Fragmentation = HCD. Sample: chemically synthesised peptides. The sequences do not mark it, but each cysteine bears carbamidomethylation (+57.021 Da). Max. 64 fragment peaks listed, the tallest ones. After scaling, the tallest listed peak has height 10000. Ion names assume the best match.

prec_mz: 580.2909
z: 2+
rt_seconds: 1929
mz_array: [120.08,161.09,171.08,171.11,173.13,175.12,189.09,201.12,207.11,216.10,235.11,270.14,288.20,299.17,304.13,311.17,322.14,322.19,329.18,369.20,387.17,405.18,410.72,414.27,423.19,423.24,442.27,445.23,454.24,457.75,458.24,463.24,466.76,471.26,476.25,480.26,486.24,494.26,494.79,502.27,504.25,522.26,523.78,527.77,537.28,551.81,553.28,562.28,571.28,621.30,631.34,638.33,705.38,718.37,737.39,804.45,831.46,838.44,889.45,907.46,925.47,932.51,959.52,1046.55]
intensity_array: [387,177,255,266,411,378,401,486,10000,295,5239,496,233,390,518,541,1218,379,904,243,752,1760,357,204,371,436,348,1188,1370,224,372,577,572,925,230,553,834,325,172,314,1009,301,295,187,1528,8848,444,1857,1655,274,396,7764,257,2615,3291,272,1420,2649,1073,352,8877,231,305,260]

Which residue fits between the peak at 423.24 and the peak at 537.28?
The separation is 114.04, consistent with asparagine (N) at residue mass 114.04.

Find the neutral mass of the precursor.
1158.567 Da, i.e. (m/z − 1.00728) × 2.

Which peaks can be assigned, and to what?
y1 +R = 175.12; y2 +F = 322.19; y3 +T = 423.24; y4 +N = 537.28; y5 +T = 638.33; y6 +V = 737.39; y6 2+ = 369.20; y7 +T = 838.44; y8 +S = 925.47; y8 2+ = 463.24; b2 +SF = 235.11; b3 +S = 322.14; b4 +T = 423.19; b5 +V = 522.26; y5-NH3 = 621.30; y7-H2O 2+ = 410.72; y8-H2O = 907.46; y8-H2O 2+ = 454.24; y9-H2O 2+ = 527.77; b3-H2O = 304.13; b4-H2O = 405.18; b5-H2O = 504.25; a2 = 207.11; a5 = 494.26; prec-H2O 2+ = 571.28; int ST-CO = 161.09; int ST-H2O = 171.08; int TV-CO = 173.13; int ST = 189.09; int TV = 201.12; int TN = 216.10; imm(F) = 120.08

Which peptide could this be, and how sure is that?
SFSTVTNTFR
Reliability: confident, 99%

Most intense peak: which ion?
The m/z 207.11 peak is a2, meaning the first 2 residues (SF), charge 1+, minus CO.

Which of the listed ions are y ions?
y1, y2, y3, y4, y5, y6, y7 and y8.